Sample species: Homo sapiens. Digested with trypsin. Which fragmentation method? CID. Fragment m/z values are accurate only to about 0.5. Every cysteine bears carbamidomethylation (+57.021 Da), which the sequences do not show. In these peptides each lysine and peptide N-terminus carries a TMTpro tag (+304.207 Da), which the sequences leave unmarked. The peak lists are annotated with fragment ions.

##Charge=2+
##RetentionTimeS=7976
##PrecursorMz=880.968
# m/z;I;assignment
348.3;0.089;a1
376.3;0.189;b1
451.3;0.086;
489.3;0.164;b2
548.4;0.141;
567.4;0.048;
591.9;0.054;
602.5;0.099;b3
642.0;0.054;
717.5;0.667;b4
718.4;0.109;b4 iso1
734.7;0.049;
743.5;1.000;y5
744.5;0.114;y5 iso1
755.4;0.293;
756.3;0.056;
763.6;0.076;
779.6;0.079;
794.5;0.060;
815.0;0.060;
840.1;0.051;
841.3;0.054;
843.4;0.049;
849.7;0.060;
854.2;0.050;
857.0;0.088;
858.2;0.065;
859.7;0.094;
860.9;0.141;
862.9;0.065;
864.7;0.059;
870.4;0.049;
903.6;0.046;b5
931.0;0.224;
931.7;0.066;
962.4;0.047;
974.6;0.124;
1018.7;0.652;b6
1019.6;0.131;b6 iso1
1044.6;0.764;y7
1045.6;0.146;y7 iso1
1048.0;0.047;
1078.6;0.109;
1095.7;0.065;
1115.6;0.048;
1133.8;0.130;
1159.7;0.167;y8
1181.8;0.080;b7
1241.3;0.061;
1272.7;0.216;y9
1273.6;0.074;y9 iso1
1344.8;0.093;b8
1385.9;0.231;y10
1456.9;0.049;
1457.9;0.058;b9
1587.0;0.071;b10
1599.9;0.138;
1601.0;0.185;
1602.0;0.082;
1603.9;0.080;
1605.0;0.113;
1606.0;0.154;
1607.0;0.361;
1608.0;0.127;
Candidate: AILDWDYYIER
Estimated confidence: confident
Formula: C77[13C]7H122N16[15N]2O23; Intensity explained: 56%; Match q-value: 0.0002; Taxon: Homo sapiens; Observed mass: 1759.921 Da; Order taken from the database: none